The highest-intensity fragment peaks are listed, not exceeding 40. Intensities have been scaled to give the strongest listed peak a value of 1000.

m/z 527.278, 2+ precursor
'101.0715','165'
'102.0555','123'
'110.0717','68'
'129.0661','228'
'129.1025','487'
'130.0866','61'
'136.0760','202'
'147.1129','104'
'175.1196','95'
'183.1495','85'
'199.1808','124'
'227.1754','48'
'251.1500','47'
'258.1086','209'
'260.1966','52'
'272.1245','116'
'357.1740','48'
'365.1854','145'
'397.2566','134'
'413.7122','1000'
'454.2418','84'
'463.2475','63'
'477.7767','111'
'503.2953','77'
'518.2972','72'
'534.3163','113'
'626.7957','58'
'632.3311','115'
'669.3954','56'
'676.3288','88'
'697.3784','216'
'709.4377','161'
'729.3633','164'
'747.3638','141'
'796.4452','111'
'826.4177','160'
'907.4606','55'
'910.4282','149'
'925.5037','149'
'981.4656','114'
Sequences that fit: {"GAEVYHHLK": "99%"}
Monoisotopic mass: 1052.5403 Da
Share of listed intensity explained: 43%
Bonds covered: 7 of 8
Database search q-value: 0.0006
Source protein: Beta-enolase (Eno3, P21550)
Specificity: one end was not made by the enzyme
Annotated peaks: 147.1129 is y1, 260.1966 is y2, 397.2566 is y3, 534.3163 is y4, 697.3784 is y5, 796.4452 is y6, 463.2475 is y7^2, 129.0661 is b2, 258.1086 is b3, 357.1740 is b4, 129.1025 is y1-H2O, 130.0866 is y1-NH3, 454.2418 is y7-H2O^2, 101.0715 is a2, 102.0555 is Imm-E, 110.0717 is Imm-H, 136.0760 is Imm-Y

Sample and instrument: Sampled organism(s): Mus musculus. Experimental condition: genotype: wild type; health: healthy. enzyme=trypsin. Mass spectrometer: Q Exactive HF-X. Fragmentation method: HCD.